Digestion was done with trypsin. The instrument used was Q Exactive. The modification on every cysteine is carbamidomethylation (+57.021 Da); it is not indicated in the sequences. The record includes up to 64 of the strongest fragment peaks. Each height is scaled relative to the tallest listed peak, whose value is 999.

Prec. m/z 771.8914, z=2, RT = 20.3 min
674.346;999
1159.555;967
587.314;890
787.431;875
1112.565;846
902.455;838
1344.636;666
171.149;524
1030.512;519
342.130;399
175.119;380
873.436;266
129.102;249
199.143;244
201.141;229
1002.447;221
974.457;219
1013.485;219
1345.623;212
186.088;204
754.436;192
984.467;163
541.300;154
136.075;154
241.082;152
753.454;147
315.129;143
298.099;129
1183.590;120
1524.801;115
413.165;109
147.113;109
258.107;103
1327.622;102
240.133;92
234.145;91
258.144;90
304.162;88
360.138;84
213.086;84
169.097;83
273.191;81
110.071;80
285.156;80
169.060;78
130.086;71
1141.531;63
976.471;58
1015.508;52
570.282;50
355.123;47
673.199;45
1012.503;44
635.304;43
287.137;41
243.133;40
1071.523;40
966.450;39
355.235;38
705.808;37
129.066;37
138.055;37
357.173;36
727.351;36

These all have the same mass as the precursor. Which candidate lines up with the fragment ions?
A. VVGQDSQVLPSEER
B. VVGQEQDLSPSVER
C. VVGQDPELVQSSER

B; VVGQEQDLSPSVER. Ion types: b and y; matched: 5 for A, 10 for B and 5 for C.

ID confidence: secure
Peak identities: 175.119 = y1 +R, 304.162 = y2 +E, 587.314 = y5 +PSV, 674.346 = y6 +S, 787.431 = y7 +L, 902.455 = y8 +D, 1030.512 = y9 +Q, 1159.555 = y10 +E, 1344.636 = y12 +GQ, 199.143 = b2 +VV, 287.137 = y2-NH3, 570.282 = y5-NH3, 1012.503 = y9-H2O, 1013.485 = y9-NH3, 635.304 = y11-H2O^2, 171.149 = a2, 186.088 = int GQ, 258.107 = int QE, 285.156 = int VGQ, 315.129 = int GQE, 357.173 = int QDL